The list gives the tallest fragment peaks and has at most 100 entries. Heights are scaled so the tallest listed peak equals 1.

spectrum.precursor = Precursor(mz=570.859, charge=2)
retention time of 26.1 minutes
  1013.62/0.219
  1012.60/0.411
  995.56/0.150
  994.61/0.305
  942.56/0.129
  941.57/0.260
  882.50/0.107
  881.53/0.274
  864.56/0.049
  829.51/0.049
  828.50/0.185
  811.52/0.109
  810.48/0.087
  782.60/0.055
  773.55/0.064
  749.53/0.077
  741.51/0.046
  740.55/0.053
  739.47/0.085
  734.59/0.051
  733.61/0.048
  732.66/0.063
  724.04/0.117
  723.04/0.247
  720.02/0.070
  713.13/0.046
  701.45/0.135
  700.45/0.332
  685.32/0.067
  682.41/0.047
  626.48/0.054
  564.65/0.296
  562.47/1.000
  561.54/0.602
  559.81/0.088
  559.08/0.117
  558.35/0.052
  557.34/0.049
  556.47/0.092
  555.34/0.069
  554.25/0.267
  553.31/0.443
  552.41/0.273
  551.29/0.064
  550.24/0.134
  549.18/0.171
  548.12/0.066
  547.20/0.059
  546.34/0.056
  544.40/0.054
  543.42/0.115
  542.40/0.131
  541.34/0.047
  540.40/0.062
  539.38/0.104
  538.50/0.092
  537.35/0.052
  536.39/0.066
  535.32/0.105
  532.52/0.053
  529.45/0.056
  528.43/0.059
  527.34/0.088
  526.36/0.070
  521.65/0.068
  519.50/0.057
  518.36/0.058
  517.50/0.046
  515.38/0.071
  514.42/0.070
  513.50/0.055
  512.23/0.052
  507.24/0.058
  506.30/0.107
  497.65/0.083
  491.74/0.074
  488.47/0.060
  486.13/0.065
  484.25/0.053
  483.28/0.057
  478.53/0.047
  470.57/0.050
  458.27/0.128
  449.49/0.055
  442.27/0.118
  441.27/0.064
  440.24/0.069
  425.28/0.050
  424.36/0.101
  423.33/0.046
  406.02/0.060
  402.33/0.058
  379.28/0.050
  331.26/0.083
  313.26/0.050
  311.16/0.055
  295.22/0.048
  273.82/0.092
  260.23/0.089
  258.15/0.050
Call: KALQGQLAALK
Match probability: 99%
Modified residues: none
Molecular formula: C51H93N15O14
Theoretical neutral mass: 1139.7026 Da
Explained intensity: 34%
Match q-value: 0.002
Observed mass: 1139.703 Da
Fragment assignments: 260.23 -> y2 | 331.26 -> y3 | 402.33 -> y4 | 515.38 -> y5 | 700.45 -> y7 | 828.50 -> y8 | 941.57 -> y9 | 1012.60 -> y10 | 739.47 -> b7 | 810.48 -> b8 | 881.53 -> b9 | 994.61 -> b10 | 811.52 -> y8-NH3 | 295.22 -> b3-H2O | 423.33 -> b4-H2O | 424.36 -> b4-NH3 | 864.56 -> b9-NH3 | 561.54 -> precursor-H2O²⁺ | 701.45 -> y7 13C | 829.51 -> y8 13C | 882.50 -> b9 13C | 942.56 -> y9 13C | 1013.62 -> y10 13C

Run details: Experimental condition: run type: standard; material: synthetic tryptic peptide pool. The instrument in this experiment was Orbitrap Fusion ETD; ions were fragmented by CID. Expect fragment mass errors of up to 0.5 m/z. Material: synthetic peptides.